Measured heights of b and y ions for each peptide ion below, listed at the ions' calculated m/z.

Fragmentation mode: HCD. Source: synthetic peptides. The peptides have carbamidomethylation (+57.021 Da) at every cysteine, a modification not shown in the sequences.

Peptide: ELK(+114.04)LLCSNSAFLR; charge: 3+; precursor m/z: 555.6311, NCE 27
1067.530 = 130 "y9"
954.446 = 280 "y8"
794.416 = 989 "y7"
711.880 = 360 "y11++"
711.440 = 170 "b5"
707.383 = 609 "y6"
598.356 = 170 "b4"
593.341 = 999 "y5"
534.269 = 110 "y9++"
506.309 = 709 "y4"
485.272 = 190 "b3"
477.727 = 240 "y8++"
435.271 = 619 "y3"
356.224 = 310 "b5++"
288.203 = 170 "y2"
243.134 = 110 "b2"
175.119 = 170 "y1"

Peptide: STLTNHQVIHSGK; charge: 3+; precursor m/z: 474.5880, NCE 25
768.436 = 20 "y7"
667.862 = 90 "y12++"
640.378 = 40 "y6"
617.339 = 999 "y11++"
566.299 = 10 "b10++"
560.797 = 440 "y10++"
541.309 = 50 "y5"
510.273 = 90 "y9++"
453.251 = 50 "y8++"
428.225 = 50 "y4"
291.166 = 40 "y3"
204.134 = 10 "y2"
189.087 = 220 "b2"

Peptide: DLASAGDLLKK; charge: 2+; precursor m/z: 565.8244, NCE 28
902.531 = 979 "y9"
856.441 = 20 "b9"
831.493 = 999 "y8"
744.461 = 380 "y7"
743.357 = 30 "b8"
673.424 = 380 "y6"
630.273 = 30 "b7"
616.403 = 40 "y5"
515.246 = 30 "b6"
508.311 = 130 "y10++"
501.376 = 80 "y4"
458.225 = 20 "b5"
451.769 = 589 "y9++"
416.250 = 150 "y8++"
388.292 = 60 "y3"
387.187 = 80 "b4"
372.734 = 40 "y7++"
300.155 = 320 "b3"
275.208 = 120 "y2"
229.118 = 929 "b2"
147.113 = 80 "y1"

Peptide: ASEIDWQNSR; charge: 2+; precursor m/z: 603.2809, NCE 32
1134.517 = 20 "y9"
1047.485 = 130 "y8"
918.443 = 400 "y7"
805.359 = 999 "y6"
702.309 = 10 "b6"
690.332 = 639 "y5"
516.230 = 30 "b5"
504.252 = 310 "y4"
459.725 = 20 "y7++"
401.203 = 30 "b4"
376.194 = 170 "y3"
345.670 = 30 "y5++"
288.119 = 220 "b3"
262.151 = 70 "y2"
175.119 = 50 "y1"
159.076 = 130 "b2"

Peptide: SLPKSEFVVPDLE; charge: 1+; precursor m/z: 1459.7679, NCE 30
1312.715 = 80 "b12"
1259.652 = 150 "y11"
1199.631 = 80 "b11"
1084.604 = 30 "b10"
987.551 = 999 "b9"
888.483 = 490 "b8"
789.414 = 220 "b7"
642.346 = 210 "b6"
572.293 = 110 "y5"
513.303 = 120 "b5"
473.224 = 260 "y4"
426.271 = 40 "b4"
298.176 = 50 "b3"
201.123 = 20 "b2"

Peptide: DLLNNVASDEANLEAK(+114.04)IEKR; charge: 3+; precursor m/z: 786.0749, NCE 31
1687.861 = 20 "y14"
1616.824 = 20 "y13"
1529.792 = 10 "y12"
1414.765 = 20 "y11"
1285.722 = 30 "y10"
1214.685 = 50 "y9"
1100.642 = 50 "y8"
1064.553 = 80 "y18++"
1008.011 = 310 "y17++"
987.558 = 100 "y7"
950.990 = 240 "y16++"
893.968 = 240 "y15++"
858.516 = 90 "y6"
844.434 = 999 "y14++"
808.916 = 340 "y13++"
787.478 = 40 "y5"
765.400 = 90 "y12++"
707.886 = 80 "y11++"
669.357 = 70 "b6"
643.365 = 60 "y10++"
607.846 = 30 "y9++"
570.288 = 50 "b5"
545.341 = 50 "y4"
456.245 = 30 "b4"
432.257 = 50 "y3"
342.202 = 50 "b3"
303.214 = 60 "y2"
229.118 = 330 "b2"
175.119 = 50 "y1"

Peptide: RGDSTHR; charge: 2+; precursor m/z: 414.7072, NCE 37
672.306 = 340 "y6"
654.295 = 200 "b6"
615.284 = 70 "y5"
517.237 = 350 "b5"
500.258 = 300 "y4"
416.189 = 110 "b4"
413.226 = 50 "y3"
336.657 = 70 "y6++"
329.157 = 370 "b3"
327.651 = 60 "b6++"
312.178 = 100 "y2"
214.130 = 30 "b2"
175.119 = 999 "y1"